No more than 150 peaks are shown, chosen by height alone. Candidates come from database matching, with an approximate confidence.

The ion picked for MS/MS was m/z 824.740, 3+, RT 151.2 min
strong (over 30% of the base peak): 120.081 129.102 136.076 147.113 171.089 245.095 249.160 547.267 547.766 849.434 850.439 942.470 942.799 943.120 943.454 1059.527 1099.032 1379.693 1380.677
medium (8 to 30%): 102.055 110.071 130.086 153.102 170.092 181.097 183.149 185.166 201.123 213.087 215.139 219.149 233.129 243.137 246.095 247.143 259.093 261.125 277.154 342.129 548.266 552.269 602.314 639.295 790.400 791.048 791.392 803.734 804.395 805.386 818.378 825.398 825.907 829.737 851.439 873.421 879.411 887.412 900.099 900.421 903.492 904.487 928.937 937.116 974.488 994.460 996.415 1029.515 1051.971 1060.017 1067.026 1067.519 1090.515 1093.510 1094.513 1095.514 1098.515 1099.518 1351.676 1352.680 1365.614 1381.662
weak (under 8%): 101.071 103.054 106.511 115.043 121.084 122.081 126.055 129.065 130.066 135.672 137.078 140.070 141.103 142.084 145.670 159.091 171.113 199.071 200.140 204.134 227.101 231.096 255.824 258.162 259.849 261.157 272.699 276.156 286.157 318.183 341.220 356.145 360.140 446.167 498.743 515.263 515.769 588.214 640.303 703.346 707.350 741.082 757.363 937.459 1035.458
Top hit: LYEEVRIPYSEPM(+15.99)PLSFEEK 90%
Mods: oxidation on M13 | Chemical formula: C113H170N24O36S | Calculated monoisotopic mass: 2471.1930 Da | Share of listed intensity explained: 51% | Backbone bonds with an ion: 10 of 19 | From protein: Activating signal cointegrator 1 complex subunit 3 (ASCC3, Q8N3C0) | Position in protein: 437-456 | Taxon: Homo sapiens
Peaks accounted for: y7 = 849.434, Y immonium = 136.076, y9++ = 547.267, F immonium = 120.081, b11 = 1379.693, a2 = 249.160, internal PM(+15.99) = 245.095, y7 isotope = 850.439, y9++ isotope = 547.766, y1-H2O = 129.102, b18++ = 1099.032, y1 = 147.113, y9 isotope = 1094.513, b6 = 790.400, y5 = 639.295, y7 2nd isotope = 851.439, b18-NH3++ = 1090.515, y9 = 1093.510, E immonium = 102.055, b7 = 903.492, y9 2nd isotope = 1095.514, y1-NH3 = 130.086, y9++ 2nd isotope = 548.266, b2 = 277.154, b7 isotope = 904.487, y18++ = 1098.515, internal EE = 259.093, internal PY = 261.125, internal PY-CO = 233.129, y4 = 552.269, internal LS = 201.123, internal EE-CO = 231.096, y9-CH4SO++ isotope = 515.769, y2-NH3++ = 130.066, y2 = 276.156, internal EP = 227.101, y5 isotope = 640.303, F immonium isotope = 121.084, y9-CH4SO++ = 515.263, Y immonium isotope = 137.078, y8++ = 498.743

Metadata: The sample under study is from Homo sapiens. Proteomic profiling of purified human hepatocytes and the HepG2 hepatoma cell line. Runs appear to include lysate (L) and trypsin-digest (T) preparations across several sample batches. The sample: method: Q Exactive, LC-MS/MS. The enzyme used for digestion was trypsin. Fragmentation used: HCD.